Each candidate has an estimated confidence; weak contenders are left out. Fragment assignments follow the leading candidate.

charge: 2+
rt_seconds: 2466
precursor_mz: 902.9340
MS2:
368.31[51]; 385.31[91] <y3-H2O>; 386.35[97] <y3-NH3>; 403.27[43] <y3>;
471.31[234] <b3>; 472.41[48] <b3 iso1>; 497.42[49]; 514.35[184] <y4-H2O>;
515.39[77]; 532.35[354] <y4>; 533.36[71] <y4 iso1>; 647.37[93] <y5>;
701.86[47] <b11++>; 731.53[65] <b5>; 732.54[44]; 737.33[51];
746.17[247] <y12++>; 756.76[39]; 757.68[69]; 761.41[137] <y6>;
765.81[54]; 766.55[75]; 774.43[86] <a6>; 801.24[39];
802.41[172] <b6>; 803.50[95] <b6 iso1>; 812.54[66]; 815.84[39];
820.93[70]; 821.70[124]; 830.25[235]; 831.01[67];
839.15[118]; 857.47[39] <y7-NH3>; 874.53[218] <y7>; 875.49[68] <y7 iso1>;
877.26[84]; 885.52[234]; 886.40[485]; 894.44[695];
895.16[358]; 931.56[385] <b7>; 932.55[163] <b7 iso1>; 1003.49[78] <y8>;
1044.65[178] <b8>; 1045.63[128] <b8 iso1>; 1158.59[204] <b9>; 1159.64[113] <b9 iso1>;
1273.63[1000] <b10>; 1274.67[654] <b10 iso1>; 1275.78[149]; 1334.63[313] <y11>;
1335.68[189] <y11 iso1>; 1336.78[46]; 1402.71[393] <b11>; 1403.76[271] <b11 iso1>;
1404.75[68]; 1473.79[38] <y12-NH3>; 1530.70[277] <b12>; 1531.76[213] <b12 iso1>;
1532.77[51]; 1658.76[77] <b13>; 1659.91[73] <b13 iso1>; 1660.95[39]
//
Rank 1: WQRPYAELNDEQQK
Certainty: 99%
Other possibilities: -
Modified residues: none; Elemental formula: C79H117N23O26; Calculated monoisotopic mass: 1803.8540 Da; Error: -0.3 ppm; Cleavages seen: 11 of 13; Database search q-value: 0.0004; Taxon: Bacteroides thetaiotaomicron; Precursor neutral mass: 1803.853 Da

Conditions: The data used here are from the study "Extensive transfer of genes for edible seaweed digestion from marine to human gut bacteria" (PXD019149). The sample originates from Bacteroides thetaiotaomicron. Cells harvested in mid-exponential phase; soluble proteome by sonication, then SDS-PAGE with 10 gel slices and trypsin digestion; nano-UPLC C18 reversed-phase on LTQ-Orbitrap. Conditions of this sample: strain: 3731. The proteins had been digested by trypsin. The instrument was LTQ Orbitrap Classic, and the fragmentation method was CID. Low-resolution MS/MS; allow 0.5 m/z on fragment masses.